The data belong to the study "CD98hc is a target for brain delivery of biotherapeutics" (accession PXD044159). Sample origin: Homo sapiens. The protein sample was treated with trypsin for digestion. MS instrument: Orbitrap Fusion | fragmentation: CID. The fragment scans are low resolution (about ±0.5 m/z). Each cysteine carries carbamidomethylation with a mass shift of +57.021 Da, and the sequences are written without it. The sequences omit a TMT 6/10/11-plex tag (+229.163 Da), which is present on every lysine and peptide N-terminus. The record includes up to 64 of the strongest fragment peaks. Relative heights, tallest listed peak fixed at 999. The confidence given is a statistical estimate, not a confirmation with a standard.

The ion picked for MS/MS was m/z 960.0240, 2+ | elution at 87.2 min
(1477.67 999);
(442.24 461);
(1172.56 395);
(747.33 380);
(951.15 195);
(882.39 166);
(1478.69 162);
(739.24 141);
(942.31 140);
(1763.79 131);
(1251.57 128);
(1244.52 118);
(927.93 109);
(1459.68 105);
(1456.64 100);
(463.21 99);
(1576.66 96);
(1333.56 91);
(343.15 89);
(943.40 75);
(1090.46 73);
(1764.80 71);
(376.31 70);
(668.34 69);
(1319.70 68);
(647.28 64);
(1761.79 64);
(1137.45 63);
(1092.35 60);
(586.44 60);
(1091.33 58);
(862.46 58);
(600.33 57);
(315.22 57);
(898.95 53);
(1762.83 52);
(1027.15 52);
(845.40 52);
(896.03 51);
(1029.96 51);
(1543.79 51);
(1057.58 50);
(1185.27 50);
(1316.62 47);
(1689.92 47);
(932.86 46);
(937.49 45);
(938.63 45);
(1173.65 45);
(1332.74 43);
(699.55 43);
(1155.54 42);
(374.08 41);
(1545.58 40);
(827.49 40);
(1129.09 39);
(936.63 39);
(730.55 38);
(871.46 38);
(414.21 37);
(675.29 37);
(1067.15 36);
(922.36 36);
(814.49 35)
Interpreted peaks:
1477.67: y10
442.24: b2
1172.56: b8
747.33: y4
951.15: precursor-H2O²⁺
1478.69: y10 M+1
739.24: y10²⁺
1251.57: y8
1459.68: y10-H2O
1456.64: b10
463.21: y2
1576.66: y11
343.15: b1
376.31: y1
668.34: b4
1319.70: b9
1137.45: y7
862.46: y5
600.33: y3
315.22: a1
845.40: y5-NH3
1543.79: b11
1057.58: b7
1173.65: b8 M+1
1155.54: b8-NH3
414.21: a2
Best candidate: LVPENFQDFHSK (99%)
PTMs: only the fixed ones
Elemental formula: C83[13C]8H137N19[15N]2O24
Monoisotopic mass: 1918.0354 Da
Precursor error: -1.0 ppm
Backbone bonds with an ion: 9 of 11
Species: Homo sapiens
Neutral mass: 1918.033 Da
Order taken from the database: P3-E4, F6-Q7